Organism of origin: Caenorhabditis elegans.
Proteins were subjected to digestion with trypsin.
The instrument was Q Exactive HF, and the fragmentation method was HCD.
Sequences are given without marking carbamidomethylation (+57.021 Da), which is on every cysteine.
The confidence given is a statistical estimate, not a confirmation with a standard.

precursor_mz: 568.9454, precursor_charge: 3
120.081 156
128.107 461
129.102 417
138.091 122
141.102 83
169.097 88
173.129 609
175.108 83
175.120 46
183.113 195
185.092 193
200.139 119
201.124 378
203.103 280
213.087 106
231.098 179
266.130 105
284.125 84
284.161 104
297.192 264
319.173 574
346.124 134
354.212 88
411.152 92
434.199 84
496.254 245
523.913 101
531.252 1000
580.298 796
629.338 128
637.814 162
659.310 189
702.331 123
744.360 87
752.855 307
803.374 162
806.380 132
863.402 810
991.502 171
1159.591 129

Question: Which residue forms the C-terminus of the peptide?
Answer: Arginine, written R.

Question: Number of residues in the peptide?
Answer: It contains 16 residues.

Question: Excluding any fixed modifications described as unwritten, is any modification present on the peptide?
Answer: Nope.

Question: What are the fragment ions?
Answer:
y1	175.120
y3	319.173
y4	434.199
y5	531.252
y5++	266.130
y6	659.310
y7	806.380
y8	863.402
y9	991.502
y9++	496.254
y11	1159.591
y11++	580.298
y12++	637.814
y13++	702.331
y14++	752.855
y15++	803.374
b2	201.124
b2-H2O	183.113
b3-H2O	284.161
a2	173.129
internal-PA-CO	141.102
internal-PA	169.097
internal-TT-CO	175.108
internal-DP-CO	185.092
internal-AK	200.139
internal-TT	203.103
internal-DP	213.087
internal-TE	231.098
internal-DPA	284.125
internal-PAK	297.192
internal-TED	346.124
internal-PAKG	354.212
internal-PAKGFQ	629.338
imm F	120.081

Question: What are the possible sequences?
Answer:
  VTTEDPAKGFQPDSGR [near certain, 99%]

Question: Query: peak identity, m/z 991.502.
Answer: Peak m/z 991.502 -> y9: the last 9 residues (KGFQPDSGR), charge 1+.

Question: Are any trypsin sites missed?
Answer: The peptide has 1, after K8.